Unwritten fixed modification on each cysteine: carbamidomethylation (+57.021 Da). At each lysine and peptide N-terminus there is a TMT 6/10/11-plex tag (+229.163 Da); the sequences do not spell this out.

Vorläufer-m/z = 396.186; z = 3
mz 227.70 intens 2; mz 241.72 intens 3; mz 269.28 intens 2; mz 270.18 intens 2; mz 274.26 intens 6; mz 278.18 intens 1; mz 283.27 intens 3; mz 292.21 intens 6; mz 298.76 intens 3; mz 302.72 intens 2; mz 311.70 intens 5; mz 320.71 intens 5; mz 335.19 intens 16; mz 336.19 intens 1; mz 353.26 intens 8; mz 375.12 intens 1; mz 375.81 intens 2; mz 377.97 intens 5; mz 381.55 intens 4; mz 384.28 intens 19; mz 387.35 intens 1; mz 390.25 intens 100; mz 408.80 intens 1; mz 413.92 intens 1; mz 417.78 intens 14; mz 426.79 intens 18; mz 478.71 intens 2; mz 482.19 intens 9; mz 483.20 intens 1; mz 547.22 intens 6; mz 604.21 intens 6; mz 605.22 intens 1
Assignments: 335.19 y2 +CR | 547.22 y4 +PD | 274.26 y4(2+) | 604.21 y5 +G | 302.72 y5(2+) | 353.26 y6(2+) +T | 482.19 b2 +DH | 241.72 b2(2+) | 292.21 b3(2+) +T | 320.71 b4(2+) +G | 426.79 b6(2+) +PD | 417.78 b6-18(2+) | 390.25 precursor-18(3+) | 483.20 b2 13C | 605.22 y5 13C
Suggested sequence: DHTGPDCR
How sure: very high
Modifications: only the fixed ones; Molecular formula: C44[13C]4H76N15[15N]O17S; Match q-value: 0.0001; Observed mass: 1185.536 Da

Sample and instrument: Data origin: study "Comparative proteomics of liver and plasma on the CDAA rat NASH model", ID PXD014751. Species of origin: Rattus norvegicus. Digested with trypsin. Data were collected with CID fragmentation on Orbitrap Fusion Lumos. Fragment tolerance: 0.5 m/z.